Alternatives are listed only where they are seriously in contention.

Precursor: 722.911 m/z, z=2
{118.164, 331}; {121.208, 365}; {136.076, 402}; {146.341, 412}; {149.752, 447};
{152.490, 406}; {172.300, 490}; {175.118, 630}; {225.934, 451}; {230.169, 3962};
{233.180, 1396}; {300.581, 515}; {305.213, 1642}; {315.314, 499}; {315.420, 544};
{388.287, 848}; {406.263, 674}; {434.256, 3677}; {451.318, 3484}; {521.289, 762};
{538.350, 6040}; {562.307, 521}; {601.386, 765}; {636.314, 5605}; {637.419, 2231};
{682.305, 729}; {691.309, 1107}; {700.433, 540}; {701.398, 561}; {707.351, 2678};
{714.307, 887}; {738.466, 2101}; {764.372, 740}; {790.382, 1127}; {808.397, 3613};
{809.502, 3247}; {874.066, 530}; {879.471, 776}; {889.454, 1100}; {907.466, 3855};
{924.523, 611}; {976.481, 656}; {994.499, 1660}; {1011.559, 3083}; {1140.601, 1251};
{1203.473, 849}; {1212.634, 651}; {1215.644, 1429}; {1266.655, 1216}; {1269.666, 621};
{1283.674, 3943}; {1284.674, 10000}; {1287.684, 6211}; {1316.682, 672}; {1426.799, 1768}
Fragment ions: y(1) +K[+304.2071] at 451.32, y(2) +S at 538.35, y(3) +V at 637.42, y(4) +T at 738.47, y(5) +A at 809.50, y(6) +D at 924.52, y(7) +S at 1011.56, b(1) +[+304.2071]-E at 434.26, b(2) +S at 521.29, b(3) +D at 636.31, b(4) +A at 707.35, b(5) +T at 808.40, b(6) +V at 907.47, b(7) +S at 994.50, b(5)-H2O at 790.38, b(6)-H2O at 889.45, b(7)-H2O at 976.48, a(1) at 406.26, a(6) at 879.47, intact tag at 305.21
Leading candidate: [+304.2071]-ESDATVSK[+304.2071] 99%
Formula: C49[13C]14H107N11[15N]4O22
Theoretical neutral mass: 1443.8066 Da
Share of listed intensity explained: 51%
Backbone bonds with an ion: 7 of 7
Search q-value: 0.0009
Protein match: Splicing regulatory glutamine/lysine-rich protein 1 (Srek1, Q8BZX4)
Residues the ladder does not order: none

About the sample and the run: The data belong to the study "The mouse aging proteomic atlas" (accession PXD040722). The sample comes from Mus musculus. Proteolytic enzyme: trypsin. The experiment used Orbitrap Fusion Lumos as its mass spectrometer.